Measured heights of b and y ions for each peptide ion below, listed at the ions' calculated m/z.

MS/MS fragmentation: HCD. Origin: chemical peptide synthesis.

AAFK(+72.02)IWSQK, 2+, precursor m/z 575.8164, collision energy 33
m/z:143.081, rel_int:236, label:b2
m/z:147.113, rel_int:551, label:y1
m/z:275.171, rel_int:134, label:y2
m/z:290.150, rel_int:87, label:b3
m/z:362.203, rel_int:691, label:y3
m/z:490.266, rel_int:200, label:b4
m/z:504.779, rel_int:94, label:y7^2
m/z:548.283, rel_int:820, label:y4
m/z:661.367, rel_int:1000, label:y5
m/z:861.483, rel_int:636, label:y6
m/z:1008.551, rel_int:482, label:y7

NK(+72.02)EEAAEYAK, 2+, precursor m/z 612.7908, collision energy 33
m/z:147.113, rel_int:146, label:y1
m/z:218.150, rel_int:192, label:y2
m/z:315.166, rel_int:694, label:b2
m/z:358.167, rel_int:29, label:b6^2
m/z:381.213, rel_int:351, label:y3
m/z:391.190, rel_int:3, label:y7^2
m/z:444.209, rel_int:160, label:b3
m/z:510.256, rel_int:157, label:y4
m/z:555.769, rel_int:100, label:y9^2
m/z:573.251, rel_int:35, label:b4
m/z:581.293, rel_int:218, label:y5
m/z:644.289, rel_int:23, label:b5
m/z:652.330, rel_int:319, label:y6
m/z:715.326, rel_int:22, label:b6
m/z:781.373, rel_int:565, label:y7
m/z:844.368, rel_int:24, label:b7
m/z:910.415, rel_int:1000, label:y8
m/z:1007.432, rel_int:6, label:b8
m/z:1110.531, rel_int:37, label:y9

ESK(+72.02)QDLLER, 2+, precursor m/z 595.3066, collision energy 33
m/z:175.119, rel_int:412, label:y1
m/z:217.082, rel_int:30, label:b2
m/z:304.162, rel_int:373, label:y2
m/z:417.198, rel_int:71, label:b3
m/z:417.246, rel_int:452, label:y3
m/z:487.269, rel_int:122, label:y7^2
m/z:530.330, rel_int:457, label:y4
m/z:530.785, rel_int:979, label:y8^2
m/z:645.357, rel_int:960, label:y5
m/z:773.415, rel_int:1000, label:y6
m/z:973.531, rel_int:206, label:y7
m/z:1060.563, rel_int:79, label:y8

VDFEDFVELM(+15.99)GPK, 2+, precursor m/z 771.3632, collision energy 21
m/z:215.103, rel_int:190, label:b2
m/z:301.187, rel_int:286, label:y3
m/z:362.171, rel_int:238, label:b3
m/z:448.222, rel_int:95, label:y4
m/z:491.214, rel_int:238, label:b4
m/z:561.307, rel_int:238, label:y5
m/z:606.241, rel_int:286, label:b5
m/z:664.316, rel_int:571, label:y11^2
m/z:690.349, rel_int:1000, label:y6
m/z:721.829, rel_int:143, label:y12^2
m/z:753.309, rel_int:238, label:b6
m/z:789.417, rel_int:524, label:y7
m/z:852.377, rel_int:190, label:b7
m/z:936.486, rel_int:333, label:y8
m/z:981.420, rel_int:95, label:b8
m/z:1051.513, rel_int:667, label:y9
m/z:1094.504, rel_int:95, label:b9
m/z:1180.555, rel_int:333, label:y10
m/z:1241.539, rel_int:95, label:b10
m/z:1327.624, rel_int:143, label:y11